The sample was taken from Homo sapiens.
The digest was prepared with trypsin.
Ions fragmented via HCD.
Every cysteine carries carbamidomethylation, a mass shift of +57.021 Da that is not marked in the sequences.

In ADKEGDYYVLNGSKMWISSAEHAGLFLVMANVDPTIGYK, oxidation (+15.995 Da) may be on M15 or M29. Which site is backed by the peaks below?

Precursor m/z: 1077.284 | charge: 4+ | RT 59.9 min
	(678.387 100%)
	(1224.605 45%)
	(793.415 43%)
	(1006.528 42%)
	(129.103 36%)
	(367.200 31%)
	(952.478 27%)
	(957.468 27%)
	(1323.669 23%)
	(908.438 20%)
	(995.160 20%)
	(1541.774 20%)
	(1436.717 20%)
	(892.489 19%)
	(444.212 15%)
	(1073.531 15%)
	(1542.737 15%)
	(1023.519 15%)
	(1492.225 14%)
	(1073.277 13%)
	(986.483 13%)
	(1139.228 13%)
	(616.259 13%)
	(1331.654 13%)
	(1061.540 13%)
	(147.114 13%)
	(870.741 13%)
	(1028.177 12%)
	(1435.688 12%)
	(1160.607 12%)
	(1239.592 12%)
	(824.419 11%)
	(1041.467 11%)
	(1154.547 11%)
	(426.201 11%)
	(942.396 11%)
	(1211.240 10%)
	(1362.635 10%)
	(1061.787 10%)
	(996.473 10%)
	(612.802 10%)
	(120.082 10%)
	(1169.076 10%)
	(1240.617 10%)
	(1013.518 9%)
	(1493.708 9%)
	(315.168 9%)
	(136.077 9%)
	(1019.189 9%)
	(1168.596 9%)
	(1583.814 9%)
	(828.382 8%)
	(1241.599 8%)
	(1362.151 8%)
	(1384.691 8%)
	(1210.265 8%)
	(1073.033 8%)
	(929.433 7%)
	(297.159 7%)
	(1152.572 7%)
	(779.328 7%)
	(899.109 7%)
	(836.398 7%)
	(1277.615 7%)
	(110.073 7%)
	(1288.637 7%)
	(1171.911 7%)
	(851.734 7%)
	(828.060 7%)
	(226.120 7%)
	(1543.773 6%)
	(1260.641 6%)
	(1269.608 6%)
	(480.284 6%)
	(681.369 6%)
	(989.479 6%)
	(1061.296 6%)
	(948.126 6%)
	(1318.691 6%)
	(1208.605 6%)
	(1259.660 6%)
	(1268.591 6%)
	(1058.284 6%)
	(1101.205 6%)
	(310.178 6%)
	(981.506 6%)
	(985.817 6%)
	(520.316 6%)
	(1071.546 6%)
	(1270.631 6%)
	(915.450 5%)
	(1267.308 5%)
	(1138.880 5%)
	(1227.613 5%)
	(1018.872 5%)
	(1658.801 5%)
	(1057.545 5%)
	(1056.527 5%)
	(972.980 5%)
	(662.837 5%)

Assigned site M29: ADKEGDYYVLNGSKMWISSAEHAGLFLVM[Oxidation]ANVDPTIGYK. Judged by b26^3+ at 957.468, y11 at 1224.605 and y12 at 1323.669, the fit is to M29 and not to M15.

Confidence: 99%
Peak annotations: 147.11 y1, 310.18 y2, 367.20 y3, 480.28 y4, 678.39 y6, 793.42 y7, 892.49 y8, 1006.53 y9, 1224.61 y11, 612.80 y11^2+, 1323.67 y12, 1583.81 y14, 981.51 y18^2+, 1168.60 y22^2+, 1013.52 y28^3+, 315.17 b3, 444.21 b4, 616.26 b6, 779.33 b7, 942.40 b8, 1041.47 b9, 1154.55 b10, 1268.59 b11, 836.40 b15^2+, 929.43 b16^2+, 1241.60 b22^2+, 828.06 b22^3+, 851.73 b23^3+, 870.74 b24^3+, 1362.15 b25^2+, 908.44 b25^3+, 1435.69 b26^2+, 957.47 b26^3+, 1492.23 b27^2+, 995.16 b27^3+, 1541.77 b28^2+, 1028.18 b28^3+, 1138.88 b31^3+, 1171.91 b32^3+, 1210.27 b33^3+, 129.10 y1-H2O, 1160.61 y11-CH4SO, 297.16 b3-H2O, 426.20 b4-H2O, 1073.03 parent-NH3^4+, 110.07 H immonium, 120.08 F immonium, 136.08 Y immonium, 1073.28 parent-NH3^4+ M+1, 1073.53 parent-NH3^4+ M+2